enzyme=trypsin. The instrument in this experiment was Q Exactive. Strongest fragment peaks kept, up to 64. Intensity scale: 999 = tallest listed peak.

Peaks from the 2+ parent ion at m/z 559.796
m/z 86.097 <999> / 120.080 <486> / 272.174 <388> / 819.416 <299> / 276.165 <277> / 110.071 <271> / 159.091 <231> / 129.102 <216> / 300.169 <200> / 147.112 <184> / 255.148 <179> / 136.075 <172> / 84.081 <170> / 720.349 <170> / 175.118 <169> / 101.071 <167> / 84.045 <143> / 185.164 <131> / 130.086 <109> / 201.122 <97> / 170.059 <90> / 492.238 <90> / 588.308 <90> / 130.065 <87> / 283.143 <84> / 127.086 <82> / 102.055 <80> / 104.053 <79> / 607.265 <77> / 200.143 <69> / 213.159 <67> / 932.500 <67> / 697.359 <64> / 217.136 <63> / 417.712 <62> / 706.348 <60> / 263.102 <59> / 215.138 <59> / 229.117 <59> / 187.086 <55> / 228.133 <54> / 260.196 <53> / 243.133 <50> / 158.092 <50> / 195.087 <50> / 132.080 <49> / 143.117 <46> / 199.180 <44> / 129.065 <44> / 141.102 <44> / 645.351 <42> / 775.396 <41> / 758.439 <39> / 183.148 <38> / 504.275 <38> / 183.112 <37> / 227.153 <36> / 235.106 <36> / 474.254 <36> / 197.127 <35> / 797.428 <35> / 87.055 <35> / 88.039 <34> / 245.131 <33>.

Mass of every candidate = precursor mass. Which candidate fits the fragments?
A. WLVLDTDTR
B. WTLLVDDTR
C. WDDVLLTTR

Answer: A, WLVLDTDTR. b and y ion matches: 8 for A, 3 for B and 3 for C.

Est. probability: 0.99
Explained peaks: 86.097 (imm L/I); 88.039 (imm D); 158.092 (y(1)-NH3); 159.091 (imm W); 175.118 (y(1)); 185.164 (int. LV-CO); 201.122 (int. LD-CO); 213.159 (int. LV); 229.117 (int. LD); 272.174 (a(2)); 276.165 (y(2)); 300.169 (b(2)); 492.238 (y(4)); 607.265 (y(5)); 720.349 (y(6)); 819.416 (y(7)); 932.500 (y(8))